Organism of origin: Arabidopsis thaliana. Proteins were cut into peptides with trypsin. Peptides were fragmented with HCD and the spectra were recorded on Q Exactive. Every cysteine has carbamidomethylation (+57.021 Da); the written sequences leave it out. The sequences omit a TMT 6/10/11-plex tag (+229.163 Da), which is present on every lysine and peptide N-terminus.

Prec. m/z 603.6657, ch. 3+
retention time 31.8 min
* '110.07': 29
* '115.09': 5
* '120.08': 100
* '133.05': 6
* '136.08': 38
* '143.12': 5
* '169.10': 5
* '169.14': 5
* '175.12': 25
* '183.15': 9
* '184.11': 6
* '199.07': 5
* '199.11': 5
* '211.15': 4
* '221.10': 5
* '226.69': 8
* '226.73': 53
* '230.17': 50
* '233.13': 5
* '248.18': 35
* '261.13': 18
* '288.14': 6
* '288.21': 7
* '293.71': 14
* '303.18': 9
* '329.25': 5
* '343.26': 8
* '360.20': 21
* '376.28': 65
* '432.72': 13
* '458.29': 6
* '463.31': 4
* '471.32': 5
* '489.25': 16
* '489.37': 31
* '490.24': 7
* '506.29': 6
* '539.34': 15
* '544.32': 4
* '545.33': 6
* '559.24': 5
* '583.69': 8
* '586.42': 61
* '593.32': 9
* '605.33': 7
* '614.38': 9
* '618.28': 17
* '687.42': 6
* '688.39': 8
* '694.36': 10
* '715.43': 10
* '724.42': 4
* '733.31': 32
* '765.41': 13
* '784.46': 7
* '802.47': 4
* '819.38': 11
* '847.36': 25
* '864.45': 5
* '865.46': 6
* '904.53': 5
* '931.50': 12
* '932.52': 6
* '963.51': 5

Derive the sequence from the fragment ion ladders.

With a charge of 3+, the precursor at m/z 603.6657 amounts to 1807.975 Da as a neutral molecule.

The y ions, taken from the C-terminus, build up from water plus a proton (19.018):
y1 175.12: +156.10 = R
y? 506.29: +331.17 = a stretch of undetermined residues
y? 593.32: +87.03 = S
y? 694.36: +101.04 = T
y? 765.41: +71.05 = A
Beyond the last y ion, up to the whole peptide (MH+): 1043.57 = a stretch of undetermined residues

b ladder, starting at 1.007 for a proton, read from the N-terminus:
b1 343.26: +342.25 = L/I with the terminal +229.16
b2 458.29: +115.03 = D
b3 545.33: +87.04 = S
b5 715.43: +170.10 = a mass that would fit A + V, or G + L/I
b6 802.47: +87.04 = S
b7 931.50: +129.03 = E

Joining the ladders at b 931.50 and y 765.41: 113.08 = L/I

That gives LDS(170.10 Da)SELATS(331.17 Da)R; these steps do not settle the rest. L = Leu or Ile.

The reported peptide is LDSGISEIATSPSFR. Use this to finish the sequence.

Gap 170.10 -> GI (170.106)
Gap 331.17 -> PSF (331.153)
Calculated mass 1807.952 Da; observed 1807.975 Da.

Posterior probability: 0.99
Identified fragments:
F immonium 120.08
y1 175.12
tag ion 230.17
b1 343.26
b2 458.29
y4-NH3 489.25
y4-NH3 isotope 490.24
y4 506.29
b3 545.33
y5 593.32
y6 694.36
b5 715.43
y7 765.41
b6-H2O 784.46
b6 802.47
b7 931.50